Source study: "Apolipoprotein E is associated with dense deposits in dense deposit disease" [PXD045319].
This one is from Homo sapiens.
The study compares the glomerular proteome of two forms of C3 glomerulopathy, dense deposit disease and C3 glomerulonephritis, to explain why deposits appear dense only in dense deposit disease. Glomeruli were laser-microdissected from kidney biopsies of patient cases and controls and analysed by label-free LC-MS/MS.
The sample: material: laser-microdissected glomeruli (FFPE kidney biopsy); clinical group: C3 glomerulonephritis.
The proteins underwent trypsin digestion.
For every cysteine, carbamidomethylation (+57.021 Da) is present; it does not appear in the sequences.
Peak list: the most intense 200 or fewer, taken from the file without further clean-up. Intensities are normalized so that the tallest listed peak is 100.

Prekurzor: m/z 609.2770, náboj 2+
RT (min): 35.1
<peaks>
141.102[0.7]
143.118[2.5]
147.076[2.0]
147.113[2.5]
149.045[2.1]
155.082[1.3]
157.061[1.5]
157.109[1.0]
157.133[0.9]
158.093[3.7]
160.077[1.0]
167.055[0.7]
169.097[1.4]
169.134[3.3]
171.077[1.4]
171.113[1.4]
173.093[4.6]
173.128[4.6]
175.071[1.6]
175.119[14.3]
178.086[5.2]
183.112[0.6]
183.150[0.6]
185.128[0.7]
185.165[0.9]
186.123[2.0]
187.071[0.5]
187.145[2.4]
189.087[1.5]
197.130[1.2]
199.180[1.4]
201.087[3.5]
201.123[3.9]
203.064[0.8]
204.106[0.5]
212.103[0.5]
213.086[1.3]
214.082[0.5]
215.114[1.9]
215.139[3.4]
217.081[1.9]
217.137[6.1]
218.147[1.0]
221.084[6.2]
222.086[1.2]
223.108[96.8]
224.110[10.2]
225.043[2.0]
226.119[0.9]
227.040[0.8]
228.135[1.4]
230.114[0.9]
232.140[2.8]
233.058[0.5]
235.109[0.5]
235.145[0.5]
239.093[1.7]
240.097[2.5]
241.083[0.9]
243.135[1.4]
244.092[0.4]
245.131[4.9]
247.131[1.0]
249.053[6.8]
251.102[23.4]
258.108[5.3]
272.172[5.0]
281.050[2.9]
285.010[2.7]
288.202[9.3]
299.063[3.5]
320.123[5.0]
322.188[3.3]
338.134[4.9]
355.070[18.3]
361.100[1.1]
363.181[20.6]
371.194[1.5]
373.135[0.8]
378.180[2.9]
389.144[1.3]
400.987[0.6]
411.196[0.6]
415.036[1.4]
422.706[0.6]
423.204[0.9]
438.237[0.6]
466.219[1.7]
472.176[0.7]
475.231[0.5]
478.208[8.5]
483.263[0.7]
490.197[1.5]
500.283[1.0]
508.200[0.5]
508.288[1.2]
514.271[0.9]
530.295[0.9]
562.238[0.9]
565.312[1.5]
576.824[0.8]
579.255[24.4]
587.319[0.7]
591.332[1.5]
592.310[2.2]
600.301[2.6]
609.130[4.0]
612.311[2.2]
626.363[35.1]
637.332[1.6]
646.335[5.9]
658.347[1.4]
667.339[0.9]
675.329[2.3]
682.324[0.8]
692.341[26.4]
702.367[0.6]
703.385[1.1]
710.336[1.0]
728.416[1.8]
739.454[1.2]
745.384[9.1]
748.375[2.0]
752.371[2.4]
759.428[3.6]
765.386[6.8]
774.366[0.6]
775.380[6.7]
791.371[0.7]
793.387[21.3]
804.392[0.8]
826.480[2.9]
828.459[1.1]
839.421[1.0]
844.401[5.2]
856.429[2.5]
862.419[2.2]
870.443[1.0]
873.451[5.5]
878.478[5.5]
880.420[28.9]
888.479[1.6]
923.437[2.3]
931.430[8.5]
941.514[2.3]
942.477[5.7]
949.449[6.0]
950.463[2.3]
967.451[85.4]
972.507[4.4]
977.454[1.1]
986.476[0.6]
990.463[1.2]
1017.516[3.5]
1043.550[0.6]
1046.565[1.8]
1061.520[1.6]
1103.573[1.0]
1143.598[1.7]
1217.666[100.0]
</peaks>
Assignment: SYSSTLTDMGR
Estimated probability: 99%
Other possibilities: nothing close
Mods: none
Theoretical neutral mass: 1216.5394 Da
Intensity explained: 49%
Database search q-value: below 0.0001
From protein: Sorbin and SH3 domain-containing protein 2 (SORBS2, O94875)
Position in protein: 841-851
Fragment annotation:
175.119 → y1
232.140 → y2
363.181 → y3
478.208 → y4
579.255 → y5
692.341 → y6
793.387 → y7
880.420 → y8
967.451 → y9
251.102 → b2
338.134 → b3
157.109 → y1-H2O
158.093 → y1-NH3
215.114 → y2-NH3
775.380 → y7-H2O
949.449 → y9-H2O
320.123 → b3-H2O
508.200 → b5-H2O
223.108 → a2
147.076 → int. SS-CO
157.061 → int. SS-H2O
171.077 → int. ST-H2O
175.071 → int. SS
187.145 → int. TL-CO
189.087 → int. ST
197.130 → int. TL-H2O
215.139 → int. TL
217.081 → int. TD
224.110 → a2 M+1